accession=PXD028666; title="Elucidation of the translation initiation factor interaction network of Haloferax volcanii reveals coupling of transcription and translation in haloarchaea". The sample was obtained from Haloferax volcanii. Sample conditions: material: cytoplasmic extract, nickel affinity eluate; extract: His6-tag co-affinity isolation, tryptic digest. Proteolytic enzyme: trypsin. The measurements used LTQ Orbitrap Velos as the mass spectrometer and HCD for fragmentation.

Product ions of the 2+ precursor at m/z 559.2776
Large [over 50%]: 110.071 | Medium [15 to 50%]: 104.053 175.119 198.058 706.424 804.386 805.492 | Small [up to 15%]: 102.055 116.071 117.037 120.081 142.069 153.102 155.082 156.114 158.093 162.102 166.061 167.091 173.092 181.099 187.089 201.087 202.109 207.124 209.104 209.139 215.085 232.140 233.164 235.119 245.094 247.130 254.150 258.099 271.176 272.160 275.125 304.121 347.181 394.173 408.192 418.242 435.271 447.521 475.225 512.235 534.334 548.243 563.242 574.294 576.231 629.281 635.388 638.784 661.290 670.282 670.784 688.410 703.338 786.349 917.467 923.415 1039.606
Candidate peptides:
1. AELTEVNEGR	confident, 99%
Chemical formula: C45H76N14O19; Error: -0.4 ppm; Bonds covered: 7 of 9; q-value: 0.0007; Measured neutral mass: 1116.541 Da; Residues the ladder does not order: A1-E2, N7-E8
Explained peaks:
- y1, 175.119
- y2, 232.140
- y4, 475.225
- y5, 574.294
- y6, 703.338
- y7, 804.386
- y8, 917.467
- b2, 201.087
- y1-NH3, 158.093
- a2, 173.092
- imm E, 102.055